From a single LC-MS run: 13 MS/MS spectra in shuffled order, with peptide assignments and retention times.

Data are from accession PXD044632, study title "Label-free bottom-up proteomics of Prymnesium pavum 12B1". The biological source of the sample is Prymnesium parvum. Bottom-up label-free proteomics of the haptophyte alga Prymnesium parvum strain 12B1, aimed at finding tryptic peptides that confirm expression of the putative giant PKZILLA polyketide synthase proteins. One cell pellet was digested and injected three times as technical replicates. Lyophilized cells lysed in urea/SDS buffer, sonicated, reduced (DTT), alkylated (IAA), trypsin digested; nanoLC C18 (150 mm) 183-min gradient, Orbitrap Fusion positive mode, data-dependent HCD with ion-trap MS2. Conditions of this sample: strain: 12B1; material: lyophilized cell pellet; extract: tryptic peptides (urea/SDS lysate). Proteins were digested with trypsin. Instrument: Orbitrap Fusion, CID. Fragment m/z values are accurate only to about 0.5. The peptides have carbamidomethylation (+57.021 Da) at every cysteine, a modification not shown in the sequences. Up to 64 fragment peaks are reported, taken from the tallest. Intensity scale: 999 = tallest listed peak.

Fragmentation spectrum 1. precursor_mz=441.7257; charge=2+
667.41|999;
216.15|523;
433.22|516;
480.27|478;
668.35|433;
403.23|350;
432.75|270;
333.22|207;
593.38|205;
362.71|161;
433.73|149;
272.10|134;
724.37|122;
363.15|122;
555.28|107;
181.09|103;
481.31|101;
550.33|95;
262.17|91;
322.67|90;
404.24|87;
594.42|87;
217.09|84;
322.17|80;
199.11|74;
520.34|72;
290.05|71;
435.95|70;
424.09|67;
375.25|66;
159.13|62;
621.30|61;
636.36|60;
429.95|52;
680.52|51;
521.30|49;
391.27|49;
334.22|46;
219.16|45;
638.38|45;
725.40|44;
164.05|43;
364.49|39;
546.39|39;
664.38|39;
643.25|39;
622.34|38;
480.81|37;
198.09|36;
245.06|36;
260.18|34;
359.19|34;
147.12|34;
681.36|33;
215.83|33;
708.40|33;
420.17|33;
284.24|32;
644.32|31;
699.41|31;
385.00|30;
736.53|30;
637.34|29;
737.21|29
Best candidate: ASMLFASR
How sure: secure, 99%
Could also be: none
Identified fragments: [(159.13, "b(2)"), (262.17, "y(2) or a(3)"), (272.10, "b(3)-H2O"), (290.05, "b(3)"), (333.22, "y(3)"), (362.71, "y(6)++"), (375.25, "a(4)"), (403.23, "b(4)"), (404.24, "b(4) 13C"), (433.22, "prec-H2O++"), (480.27, "y(4)"), (550.33, "b(5)"), (593.38, "y(5)"), (594.42, "y(5) 13C"), (621.30, "b(6)"), (708.40, "b(7)"), (724.37, "y(6)"), (725.40, "y(6) 13C")]
Retention time: 58.0 min

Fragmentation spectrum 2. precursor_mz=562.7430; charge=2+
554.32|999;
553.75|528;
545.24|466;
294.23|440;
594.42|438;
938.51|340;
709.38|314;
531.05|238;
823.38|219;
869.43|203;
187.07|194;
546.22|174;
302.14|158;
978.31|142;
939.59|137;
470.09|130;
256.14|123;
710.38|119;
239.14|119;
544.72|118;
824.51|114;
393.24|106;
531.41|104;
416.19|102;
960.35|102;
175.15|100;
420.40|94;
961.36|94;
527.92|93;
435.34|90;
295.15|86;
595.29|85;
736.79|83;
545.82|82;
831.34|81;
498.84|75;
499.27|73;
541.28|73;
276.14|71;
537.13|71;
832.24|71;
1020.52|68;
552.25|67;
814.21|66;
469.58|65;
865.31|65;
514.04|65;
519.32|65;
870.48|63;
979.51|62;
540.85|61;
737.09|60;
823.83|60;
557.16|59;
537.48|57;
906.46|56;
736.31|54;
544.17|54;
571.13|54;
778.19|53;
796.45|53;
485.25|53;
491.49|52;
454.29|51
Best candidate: DADNDGGSVFK
How sure: secure, 99%
Could also be: none
Identified fragments: [(187.07, "b(2)"), (276.14, "y(2)-H2O"), (294.23, "y(2)"), (302.14, "b(3)"), (393.24, "y(3)"), (416.19, "b(4)"), (519.32, "y(5)-H2O"), (531.05, "b(5)"), (553.75, "prec-H2O++"), (571.13, "b(6)-NH3"), (594.42, "y(6)"), (595.29, "y(6) 13C"), (709.38, "y(7)"), (710.38, "y(7) 13C"), (823.38, "y(8)"), (831.34, "b(9)"), (938.51, "y(9)"), (939.59, "y(9) 13C"), (960.35, "b(10)-H2O"), (978.31, "b(10)")]
Retention time: 38.8 min

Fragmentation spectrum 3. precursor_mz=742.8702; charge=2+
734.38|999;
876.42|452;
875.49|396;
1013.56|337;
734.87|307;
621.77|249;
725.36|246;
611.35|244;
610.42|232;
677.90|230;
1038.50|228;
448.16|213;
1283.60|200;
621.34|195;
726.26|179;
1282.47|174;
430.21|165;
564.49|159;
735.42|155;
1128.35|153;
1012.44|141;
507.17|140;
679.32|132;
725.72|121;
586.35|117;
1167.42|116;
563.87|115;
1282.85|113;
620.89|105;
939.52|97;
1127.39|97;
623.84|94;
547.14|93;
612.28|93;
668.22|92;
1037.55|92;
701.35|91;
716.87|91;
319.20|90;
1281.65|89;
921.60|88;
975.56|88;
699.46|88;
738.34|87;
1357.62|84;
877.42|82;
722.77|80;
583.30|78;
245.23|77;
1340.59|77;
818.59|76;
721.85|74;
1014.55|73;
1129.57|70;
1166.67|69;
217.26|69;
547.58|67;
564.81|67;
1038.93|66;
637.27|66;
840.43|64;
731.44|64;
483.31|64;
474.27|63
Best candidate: MLLDHGATVVEDGK
How sure: secure, 99%
Could also be: none
Identified fragments: [(217.26, "a(2)"), (245.23, "b(2)"), (319.20, "y(3)"), (430.21, "y(4)-H2O"), (448.16, "y(4)"), (547.14, "y(5)"), (564.49, "y(11)++"), (610.42, "b(5)"), (620.89, "y(12)++"), (738.34, "b(7)"), (818.59, "y(8)"), (875.49, "y(9)"), (1012.44, "y(10)"), (1037.55, "b(10)"), (1127.39, "y(11)"), (1166.67, "b(11)"), (1281.65, "b(12)")]
Retention time: 58.4 min

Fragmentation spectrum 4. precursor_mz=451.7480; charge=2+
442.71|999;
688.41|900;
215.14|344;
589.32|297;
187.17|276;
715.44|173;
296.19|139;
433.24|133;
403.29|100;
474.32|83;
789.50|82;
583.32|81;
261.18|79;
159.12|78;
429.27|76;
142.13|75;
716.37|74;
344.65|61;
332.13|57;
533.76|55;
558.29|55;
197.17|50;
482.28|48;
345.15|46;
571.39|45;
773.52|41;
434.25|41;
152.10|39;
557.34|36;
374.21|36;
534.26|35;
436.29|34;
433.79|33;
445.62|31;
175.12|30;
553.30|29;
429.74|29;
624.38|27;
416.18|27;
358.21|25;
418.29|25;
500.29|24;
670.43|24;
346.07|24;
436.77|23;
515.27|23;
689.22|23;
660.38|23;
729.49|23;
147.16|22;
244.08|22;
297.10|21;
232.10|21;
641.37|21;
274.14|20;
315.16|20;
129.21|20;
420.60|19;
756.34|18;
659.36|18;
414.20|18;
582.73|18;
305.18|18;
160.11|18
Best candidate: LTVDAAANK
How sure: secure, 99%
Could also be: none
Identified fragments: [(147.16, "y(1)"), (187.17, "a(2)"), (197.17, "b(2)-H2O"), (215.14, "b(2)"), (261.18, "y(2)"), (296.19, "b(3)-H2O"), (332.13, "y(3)"), (403.29, "y(4)"), (429.27, "b(4)"), (442.71, "prec-H2O++"), (474.32, "y(5)"), (482.28, "b(5)-H2O"), (500.29, "b(5)"), (553.30, "b(6)-H2O"), (589.32, "y(6)"), (624.38, "b(7)-H2O"), (670.43, "y(7)-H2O"), (688.41, "y(7)"), (689.22, "y(7) 13C"), (789.50, "y(8)")]
Retention time: 25.6 min

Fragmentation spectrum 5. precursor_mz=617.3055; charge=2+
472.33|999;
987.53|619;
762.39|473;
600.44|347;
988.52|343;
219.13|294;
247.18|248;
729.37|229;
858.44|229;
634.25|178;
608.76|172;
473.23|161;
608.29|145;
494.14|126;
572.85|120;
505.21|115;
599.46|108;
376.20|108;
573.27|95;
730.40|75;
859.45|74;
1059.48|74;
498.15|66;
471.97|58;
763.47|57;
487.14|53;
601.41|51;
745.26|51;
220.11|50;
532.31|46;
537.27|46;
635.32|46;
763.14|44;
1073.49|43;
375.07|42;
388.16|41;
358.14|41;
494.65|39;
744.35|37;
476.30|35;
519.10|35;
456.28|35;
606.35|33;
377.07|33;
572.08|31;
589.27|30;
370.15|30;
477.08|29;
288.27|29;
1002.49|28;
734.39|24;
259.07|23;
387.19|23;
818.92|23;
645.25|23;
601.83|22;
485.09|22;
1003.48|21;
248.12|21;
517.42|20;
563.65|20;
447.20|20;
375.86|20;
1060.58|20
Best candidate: FVEEEQPSLR
How sure: secure, 99%
Could also be: none
Identified fragments: [(219.13, "a(2)"), (247.18, "b(2)"), (288.27, "y(2)"), (376.20, "b(3)"), (377.07, "b(3) 13C"), (472.33, "y(4)"), (473.23, "y(4) 13C"), (487.14, "b(4)-H2O"), (494.14, "y(8)++"), (505.21, "b(4)"), (600.44, "y(5)"), (601.41, "y(5) 13C"), (608.29, "prec-H2O++"), (634.25, "b(5)"), (635.32, "b(5) 13C"), (729.37, "y(6)"), (730.40, "y(6) 13C"), (734.39, "a(6)"), (744.35, "b(6)-H2O"), (745.26, "b(6)-NH3"), (762.39, "b(6)"), (858.44, "y(7)"), (987.53, "y(8)"), (988.52, "y(8) 13C"), (1059.48, "b(9)"), (1060.58, "b(9) 13C")]
Retention time: 52.2 min

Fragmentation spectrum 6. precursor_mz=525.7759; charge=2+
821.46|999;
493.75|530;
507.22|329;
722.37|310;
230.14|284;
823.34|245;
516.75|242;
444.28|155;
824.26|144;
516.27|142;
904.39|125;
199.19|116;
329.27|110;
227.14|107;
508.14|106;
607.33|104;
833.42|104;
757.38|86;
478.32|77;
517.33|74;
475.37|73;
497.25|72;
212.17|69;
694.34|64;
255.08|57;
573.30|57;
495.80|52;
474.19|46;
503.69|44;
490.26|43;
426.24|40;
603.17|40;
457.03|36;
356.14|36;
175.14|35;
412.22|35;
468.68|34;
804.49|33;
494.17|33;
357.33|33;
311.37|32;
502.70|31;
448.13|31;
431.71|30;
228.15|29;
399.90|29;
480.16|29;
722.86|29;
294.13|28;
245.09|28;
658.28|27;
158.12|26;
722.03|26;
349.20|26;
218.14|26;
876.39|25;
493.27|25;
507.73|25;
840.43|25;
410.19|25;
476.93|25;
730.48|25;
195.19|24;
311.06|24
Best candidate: TKVDEM[Oxidation]IAK
How sure: secure, 99%
Could also be: none
Identified fragments: [(212.17, "b(2)-H2O"), (218.14, "y(2)"), (230.14, "b(2)"), (329.27, "b(3)"), (426.24, "b(4)-H2O"), (444.28, "b(4)"), (478.32, "y(4)"), (516.75, "prec-H2O++"), (573.30, "b(5)"), (607.33, "y(5)"), (722.37, "y(6)"), (804.49, "y(7)-NH3"), (821.46, "y(7)"), (833.42, "b(7)"), (904.39, "b(8)")]
Retention time: 14.9 min

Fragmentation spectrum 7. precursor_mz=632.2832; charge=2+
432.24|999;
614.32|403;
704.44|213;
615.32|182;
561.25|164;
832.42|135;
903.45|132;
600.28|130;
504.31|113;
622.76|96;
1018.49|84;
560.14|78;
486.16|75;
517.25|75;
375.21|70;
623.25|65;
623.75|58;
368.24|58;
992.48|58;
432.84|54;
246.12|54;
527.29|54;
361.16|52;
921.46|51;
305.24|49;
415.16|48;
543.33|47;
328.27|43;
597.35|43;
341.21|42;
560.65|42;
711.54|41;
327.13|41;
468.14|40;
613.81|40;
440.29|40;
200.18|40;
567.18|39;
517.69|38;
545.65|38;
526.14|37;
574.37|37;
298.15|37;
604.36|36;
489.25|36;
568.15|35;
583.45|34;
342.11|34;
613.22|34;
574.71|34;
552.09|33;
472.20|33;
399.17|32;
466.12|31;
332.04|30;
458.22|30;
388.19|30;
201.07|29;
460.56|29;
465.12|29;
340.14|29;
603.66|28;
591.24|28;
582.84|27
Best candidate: AAAM[Oxidation]AQAEEEAR
How sure: secure, 99%
Could also be: none
Identified fragments: [(246.12, "y(2)"), (361.16, "b(4)"), (375.21, "y(3)"), (432.24, "b(5)"), (504.31, "y(4)"), (543.33, "b(6)-NH3"), (561.25, "y(10)++"), (613.22, "b(7)-H2O"), (614.32, "b(7)-NH3"), (704.44, "y(6)"), (832.42, "y(7)"), (903.45, "y(8)"), (1018.49, "b(10)")]
Retention time: 18.6 min

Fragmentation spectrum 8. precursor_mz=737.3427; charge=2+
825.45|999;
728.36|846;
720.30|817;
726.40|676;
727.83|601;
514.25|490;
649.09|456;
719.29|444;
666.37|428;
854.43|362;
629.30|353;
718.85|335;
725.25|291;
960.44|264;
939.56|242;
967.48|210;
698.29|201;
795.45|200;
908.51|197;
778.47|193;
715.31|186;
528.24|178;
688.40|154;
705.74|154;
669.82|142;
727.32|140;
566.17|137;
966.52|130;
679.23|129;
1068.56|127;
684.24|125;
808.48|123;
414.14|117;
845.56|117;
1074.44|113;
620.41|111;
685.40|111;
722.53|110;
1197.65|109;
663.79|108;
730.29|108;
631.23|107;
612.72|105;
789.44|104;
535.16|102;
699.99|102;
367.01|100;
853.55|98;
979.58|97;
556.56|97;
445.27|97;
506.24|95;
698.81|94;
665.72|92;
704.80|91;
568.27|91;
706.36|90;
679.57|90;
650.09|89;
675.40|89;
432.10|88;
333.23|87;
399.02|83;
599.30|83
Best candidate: FEEENPVDPLER
How sure: secure, 99%
Could also be: none
Identified fragments: [(514.25, "y(4)"), (535.16, "b(4)"), (599.30, "y(10)++"), (629.30, "y(5)"), (631.23, "b(5)-H2O"), (649.09, "b(5)"), (650.09, "b(5) 13C"), (663.79, "y(11)++"), (825.45, "y(7)"), (939.56, "y(8)"), (960.44, "b(8)"), (1068.56, "y(9)"), (1197.65, "y(10)")]
Retention time: 74.8 min

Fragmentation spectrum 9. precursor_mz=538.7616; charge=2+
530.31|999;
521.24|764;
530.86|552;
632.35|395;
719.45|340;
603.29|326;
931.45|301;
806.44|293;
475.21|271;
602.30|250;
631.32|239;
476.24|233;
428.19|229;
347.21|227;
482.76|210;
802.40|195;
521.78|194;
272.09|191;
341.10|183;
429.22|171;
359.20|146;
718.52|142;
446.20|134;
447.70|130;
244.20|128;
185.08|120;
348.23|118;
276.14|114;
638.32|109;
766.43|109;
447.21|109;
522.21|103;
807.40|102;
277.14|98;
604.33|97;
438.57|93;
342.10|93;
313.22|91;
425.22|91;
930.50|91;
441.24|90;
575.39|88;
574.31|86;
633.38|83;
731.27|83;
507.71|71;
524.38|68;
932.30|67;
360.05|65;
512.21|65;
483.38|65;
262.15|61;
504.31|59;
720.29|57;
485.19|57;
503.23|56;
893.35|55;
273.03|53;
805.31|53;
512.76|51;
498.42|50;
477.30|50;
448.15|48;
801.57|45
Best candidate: [Acetyl]-AASSSGVQAEK
How sure: secure, 99%
Could also be: none
Identified fragments: [(185.08, "b(2)"), (244.20, "a(3)"), (272.09, "b(3)"), (276.14, "y(2)"), (341.10, "b(4)-H2O"), (347.21, "y(3)"), (359.20, "b(4)"), (428.19, "b(5)-H2O"), (446.20, "b(5)"), (475.21, "y(4)"), (485.19, "b(6)-H2O"), (503.23, "b(6)"), (574.31, "y(5)"), (602.30, "b(7)"), (631.32, "y(6)"), (718.52, "y(7)"), (801.57, "b(9)"), (805.31, "y(8)"), (930.50, "b(10)")]
Retention time: 25.2 min

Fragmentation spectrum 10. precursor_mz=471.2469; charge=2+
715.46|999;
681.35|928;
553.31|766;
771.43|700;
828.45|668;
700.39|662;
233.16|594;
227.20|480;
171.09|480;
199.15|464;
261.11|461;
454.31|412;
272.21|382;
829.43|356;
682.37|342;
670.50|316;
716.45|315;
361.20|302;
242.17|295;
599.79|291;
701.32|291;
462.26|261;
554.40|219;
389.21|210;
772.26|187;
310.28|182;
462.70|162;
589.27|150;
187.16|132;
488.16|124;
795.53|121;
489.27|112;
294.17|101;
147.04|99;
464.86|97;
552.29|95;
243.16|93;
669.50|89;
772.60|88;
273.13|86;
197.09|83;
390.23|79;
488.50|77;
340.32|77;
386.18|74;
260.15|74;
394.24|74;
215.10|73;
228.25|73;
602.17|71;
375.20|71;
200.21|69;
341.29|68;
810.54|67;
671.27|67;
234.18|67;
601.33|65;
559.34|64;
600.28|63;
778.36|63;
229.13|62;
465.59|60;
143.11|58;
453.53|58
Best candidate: LGAFVCFK
How sure: secure, 99%
Could also be: none
Identified fragments: [(143.11, "a(2)"), (147.04, "y(1)"), (171.09, "b(2)"), (242.17, "b(3)"), (294.17, "y(2)"), (386.18, "y(6)++"), (389.21, "b(4)"), (454.31, "y(3)"), (462.26, "prec-H2O++"), (488.16, "b(5)"), (553.31, "y(4)"), (554.40, "y(4) 13C"), (700.39, "y(5)"), (701.32, "y(5) 13C"), (771.43, "y(6)"), (772.26, "y(6) 13C"), (778.36, "b(7)-NH3"), (795.53, "b(7)"), (828.45, "y(7)"), (829.43, "y(7) 13C")]
Retention time: 80.2 min

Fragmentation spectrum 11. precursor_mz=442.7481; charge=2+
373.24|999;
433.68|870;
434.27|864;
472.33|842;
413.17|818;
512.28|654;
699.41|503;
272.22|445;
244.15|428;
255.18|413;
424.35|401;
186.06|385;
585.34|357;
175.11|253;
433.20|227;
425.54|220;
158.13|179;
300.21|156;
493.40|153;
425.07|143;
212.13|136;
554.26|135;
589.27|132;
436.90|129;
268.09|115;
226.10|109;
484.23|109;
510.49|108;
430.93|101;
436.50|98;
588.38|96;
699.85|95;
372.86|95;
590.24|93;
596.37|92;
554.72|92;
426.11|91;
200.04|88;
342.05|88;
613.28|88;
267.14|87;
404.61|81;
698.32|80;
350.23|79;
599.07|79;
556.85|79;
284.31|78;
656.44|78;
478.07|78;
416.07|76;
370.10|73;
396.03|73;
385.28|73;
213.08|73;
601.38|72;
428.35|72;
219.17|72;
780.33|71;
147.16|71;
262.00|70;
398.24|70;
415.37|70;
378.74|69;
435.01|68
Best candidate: NANLVTPR
How sure: secure, 99%
Could also be: none
Identified fragments: [(158.13, "a(2) or y(1)-NH3"), (175.11, "y(1)"), (186.06, "b(2)"), (255.18, "y(2)-NH3"), (272.22, "y(2) or a(3)"), (300.21, "b(3)"), (350.23, "y(6)++"), (373.24, "y(3)"), (385.28, "a(4)"), (413.17, "b(4)"), (433.68, "prec-H2O++"), (472.33, "y(4)"), (512.28, "b(5)"), (585.34, "y(5)"), (596.37, "b(6)-NH3"), (613.28, "b(6)"), (699.41, "y(6)")]
Retention time: 27.4 min

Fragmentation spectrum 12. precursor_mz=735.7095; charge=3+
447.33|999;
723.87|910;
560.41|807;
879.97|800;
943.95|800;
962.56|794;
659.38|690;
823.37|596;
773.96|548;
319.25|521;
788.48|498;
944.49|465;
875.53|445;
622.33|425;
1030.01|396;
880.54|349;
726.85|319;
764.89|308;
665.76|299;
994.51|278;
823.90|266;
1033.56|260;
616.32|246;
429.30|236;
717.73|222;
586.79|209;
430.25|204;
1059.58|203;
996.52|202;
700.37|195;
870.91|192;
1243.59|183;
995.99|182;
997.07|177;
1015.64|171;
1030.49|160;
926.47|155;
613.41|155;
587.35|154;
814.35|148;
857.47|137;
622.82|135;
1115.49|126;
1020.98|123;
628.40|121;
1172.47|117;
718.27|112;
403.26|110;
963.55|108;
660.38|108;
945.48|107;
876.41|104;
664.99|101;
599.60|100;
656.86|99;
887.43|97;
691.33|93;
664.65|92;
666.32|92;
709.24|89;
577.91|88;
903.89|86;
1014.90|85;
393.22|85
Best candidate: ASSDAALKEGELASSEVLQTAK
How sure: secure, 99%
Could also be: none
Identified fragments: [(319.25, "y(3)"), (429.30, "y(4)-H2O"), (447.33, "y(4)"), (560.41, "y(5)"), (577.91, "b(12)-H2O++"), (586.79, "b(12)++"), (613.41, "b(13)-H2O++"), (616.32, "b(7)"), (622.33, "b(13)++"), (656.86, "b(14)-H2O++"), (659.38, "y(6)"), (660.38, "y(6) 13C"), (665.76, "b(14)++"), (700.37, "b(15)-H2O++"), (709.24, "b(15)++"), (764.89, "b(16)-H2O++"), (773.96, "b(16)++"), (788.48, "y(7)"), (823.37, "b(17)++"), (857.47, "y(8)-H2O"), (875.53, "y(8)"), (876.41, "y(8) 13C"), (879.97, "b(18)++"), (887.43, "y(17)++"), (943.95, "b(19)++"), (962.56, "y(9)"), (963.55, "y(9) 13C"), (994.51, "b(20)++"), (1030.01, "b(21)++"), (1033.56, "y(10)"), (1059.58, "b(11)"), (1243.59, "b(13)")]
Retention time: 87.9 min

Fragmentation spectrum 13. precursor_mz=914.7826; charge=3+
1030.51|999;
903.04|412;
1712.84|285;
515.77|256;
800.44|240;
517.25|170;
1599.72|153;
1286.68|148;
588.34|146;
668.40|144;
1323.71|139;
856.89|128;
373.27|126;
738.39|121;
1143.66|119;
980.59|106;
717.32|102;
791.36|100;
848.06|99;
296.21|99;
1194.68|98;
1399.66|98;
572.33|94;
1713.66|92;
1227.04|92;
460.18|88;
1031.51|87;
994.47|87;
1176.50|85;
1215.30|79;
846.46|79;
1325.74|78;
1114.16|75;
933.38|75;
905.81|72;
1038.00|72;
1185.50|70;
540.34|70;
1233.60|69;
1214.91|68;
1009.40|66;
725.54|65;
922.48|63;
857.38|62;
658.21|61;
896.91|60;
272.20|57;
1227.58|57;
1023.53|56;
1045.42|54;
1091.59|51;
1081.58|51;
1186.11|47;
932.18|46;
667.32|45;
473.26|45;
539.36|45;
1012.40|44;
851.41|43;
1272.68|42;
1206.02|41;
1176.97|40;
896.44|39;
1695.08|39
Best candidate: ITVPEGAGPGTTLEFELPSEEAGSTPR
How sure: secure, 99%
Could also be: none
Identified fragments: [(272.20, "y(2)"), (296.21, "b(3)-H2O"), (373.27, "y(3)"), (460.18, "y(4)"), (515.77, "y(10)++"), (517.25, "y(5)"), (540.34, "b(5)"), (572.33, "y(11)++"), (588.34, "y(6)"), (668.40, "b(7)"), (717.32, "y(7)"), (725.54, "b(8)"), (791.36, "b(16)-H2O++"), (800.44, "b(16)++"), (846.46, "y(8)"), (848.06, "b(17)-H2O++"), (856.89, "b(17)++"), (896.44, "b(18)-H2O++"), (933.38, "y(9)"), (980.59, "b(11)"), (1009.40, "y(19)++"), (1012.40, "y(10)-H2O"), (1030.51, "y(10)"), (1031.51, "y(10) 13C"), (1038.00, "y(20)++"), (1081.58, "b(12)"), (1143.66, "y(11)"), (1176.50, "b(24)-H2O++"), (1185.50, "b(24)++"), (1194.68, "b(13)"), (1215.30, "y(24)++"), (1227.04, "b(25)-H2O++"), (1272.68, "y(12)"), (1323.71, "b(14)"), (1599.72, "b(16)"), (1712.84, "b(17)"), (1713.66, "b(17) 13C")]
Retention time: 104.0 min